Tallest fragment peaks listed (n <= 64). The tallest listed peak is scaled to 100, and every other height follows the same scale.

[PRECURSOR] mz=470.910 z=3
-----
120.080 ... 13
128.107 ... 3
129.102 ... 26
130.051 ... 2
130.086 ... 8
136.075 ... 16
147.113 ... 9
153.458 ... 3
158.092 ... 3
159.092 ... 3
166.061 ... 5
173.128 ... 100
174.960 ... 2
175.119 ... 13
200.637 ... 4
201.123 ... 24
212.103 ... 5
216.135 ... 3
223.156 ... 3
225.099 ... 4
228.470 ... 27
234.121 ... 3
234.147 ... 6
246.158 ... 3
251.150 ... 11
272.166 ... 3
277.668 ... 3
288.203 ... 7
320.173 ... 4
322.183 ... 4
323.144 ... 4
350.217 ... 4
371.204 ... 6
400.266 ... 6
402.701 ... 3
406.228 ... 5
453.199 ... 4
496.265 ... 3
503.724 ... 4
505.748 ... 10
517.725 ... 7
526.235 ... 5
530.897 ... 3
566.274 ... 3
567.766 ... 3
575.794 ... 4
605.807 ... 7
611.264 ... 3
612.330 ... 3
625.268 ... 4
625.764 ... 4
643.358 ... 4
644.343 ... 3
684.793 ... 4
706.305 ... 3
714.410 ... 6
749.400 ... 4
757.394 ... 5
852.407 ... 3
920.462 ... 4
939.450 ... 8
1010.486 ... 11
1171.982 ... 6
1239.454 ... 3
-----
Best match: SISLASCHQLHSK
ID confidence: near certain
Modified residues: none; Explained intensity: 50%; Bonds covered: 8 of 12; Source protein: Small subunit processome component 20 homolog (UTP20, O75691); Order not fixed by the main ion series: S1-I2, S3-L4, H8-L10
Peak assignments:
| m/z | ion |
|---|---|
| 147.11 | y1 |
| 234.15 | y2 |
| 371.20 | y3 |
| 749.40 | y6 |
| 852.41 | y7 |
| 939.45 | y8 |
| 1010.49 | y9 |
| 505.75 | y9++ |
| 605.81 | y11++ |
| 201.12 | b2 |
| 129.10 | y1-H2O |
| 130.09 | y1-NH3 |
| 216.14 | y2-H2O |
| 173.13 | a2 |
| 223.16 | LH-CO internal |
| 225.10 | HS internal |
| 251.15 | LH internal |

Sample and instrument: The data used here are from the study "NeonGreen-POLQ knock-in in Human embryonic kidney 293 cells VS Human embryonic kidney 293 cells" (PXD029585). Derived from Homo sapiens. Sample conditions: strain: HEK-293T; material: nuclear extract; extract: mNeonGreen-Trap immunoprecipitation. Protease for the digest: trypsin. Recorded with HCD fragmentation (instrument: Orbitrap Exploris 480).